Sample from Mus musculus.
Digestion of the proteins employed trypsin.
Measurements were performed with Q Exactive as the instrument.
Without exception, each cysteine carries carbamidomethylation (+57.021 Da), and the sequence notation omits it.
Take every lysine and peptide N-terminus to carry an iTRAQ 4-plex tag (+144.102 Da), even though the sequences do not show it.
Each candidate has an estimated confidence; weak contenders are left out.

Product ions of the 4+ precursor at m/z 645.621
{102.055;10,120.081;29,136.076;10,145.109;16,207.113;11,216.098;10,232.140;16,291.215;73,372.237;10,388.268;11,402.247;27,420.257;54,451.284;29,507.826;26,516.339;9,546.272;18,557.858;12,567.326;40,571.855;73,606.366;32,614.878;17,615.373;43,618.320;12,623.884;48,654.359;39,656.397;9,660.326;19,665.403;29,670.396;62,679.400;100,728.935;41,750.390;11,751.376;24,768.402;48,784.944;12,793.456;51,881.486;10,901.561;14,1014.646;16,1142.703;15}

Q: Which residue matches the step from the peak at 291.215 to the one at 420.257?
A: The gap amounts to 129.042; the matching residue is glutamate (E) at residue mass 129.043.

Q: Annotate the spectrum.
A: 291.215 y(1) +K | 420.257 y(2) +E | 567.326 y(3) +F | 654.359 y(4) +S | 768.402 y(5) +N | 881.486 y(6) +L | 901.561 b(5) | 451.284 b(5)^2+ | 1014.646 b(6) +L | 507.826 b(6)^2+ | 1142.703 b(7) +Q | 571.855 b(7)^2+ | 615.373 b(8)^2+ +S | 679.400 b(9)^2+ +Q | 728.935 b(10)^2+ +V | 793.456 b(11)^2+ +E | 402.247 y(2)-H2O | 750.390 y(5)-H2O | 751.376 y(5)-NH3 | 606.366 b(8)-H2O^2+ | 670.396 b(9)-H2O^2+ | 784.944 b(11)-NH3^2+ | 216.098 internal QS | 102.055 immonium E | 120.081 immonium F | 145.109 tag ion

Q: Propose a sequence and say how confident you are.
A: {"LIKEELQSQVELLNSFEK": "confident, 99%"}

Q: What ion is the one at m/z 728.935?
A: What appears at m/z 728.935 is b(10)^2+, namely the first 10 residues (LIKEELQSQV), charge 2+.

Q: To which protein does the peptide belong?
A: Tripeptidyl-peptidase 2 (Tpp2, Q64514), residues 169 to 186; number of other genes with the same peptide: 2.

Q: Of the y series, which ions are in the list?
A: y1, y2, y3, y4, y5 and y6.